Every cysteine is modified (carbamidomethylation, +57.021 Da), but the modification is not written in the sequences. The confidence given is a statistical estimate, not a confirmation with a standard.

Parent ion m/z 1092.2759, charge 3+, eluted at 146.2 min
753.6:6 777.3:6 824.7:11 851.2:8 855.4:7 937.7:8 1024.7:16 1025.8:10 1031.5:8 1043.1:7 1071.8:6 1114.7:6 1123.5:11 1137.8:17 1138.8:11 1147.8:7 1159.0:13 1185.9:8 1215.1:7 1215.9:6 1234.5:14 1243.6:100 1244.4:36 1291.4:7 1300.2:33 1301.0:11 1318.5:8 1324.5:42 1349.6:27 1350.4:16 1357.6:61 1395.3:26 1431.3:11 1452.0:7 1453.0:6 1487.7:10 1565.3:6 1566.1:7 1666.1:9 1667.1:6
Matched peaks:
y7: 753.6
y16^2+: 777.3
y8: 824.7
y18^2+: 855.4
y9: 937.7
y10: 1024.7
y10 isotope: 1025.8
y11: 1137.8
y11 isotope: 1138.8
y24-18^2+: 1185.9
y25-18^2+: 1234.5
y25^2+: 1243.6
y26^2+: 1300.2
y27^2+: 1349.6
y14: 1395.3
b31^2+: 1565.3
b15: 1666.1
b15 isotope: 1667.1
Ranking: {"AIETYVLPQHSVIDVGTGSGILSIASHLIGVK": "90%"}
Modified residues: none
Formula: C148H244N38O45
Monoisotopic mass: 3273.7973 Da
Mass error: +2.6 ppm
Matched intensity: 52%
Protein's organism: Staphylococcus aureus
Observed mass: 3273.806 Da
Residues the ladder does not order: A1-Y5, P8-D14, T17-G18, S19-I21, S26-V31

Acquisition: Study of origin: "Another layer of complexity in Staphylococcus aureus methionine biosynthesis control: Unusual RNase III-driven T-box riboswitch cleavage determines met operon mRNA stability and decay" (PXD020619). The sample was obtained from Staphylococcus aureus subsp. aureus str. Newman. Experimental condition: strain: Newman; material: cells; medium: chemically defined medium without methionine; treatment: methionine addition after methionine deprivation; dose: 10 mM methionine; time: 240 min after methionine addition; method: Orbitrap Elite, label-free. The enzyme used for digestion was trypsin. Precursor fragmentation: CID. Expect fragment mass errors of up to 0.5 m/z.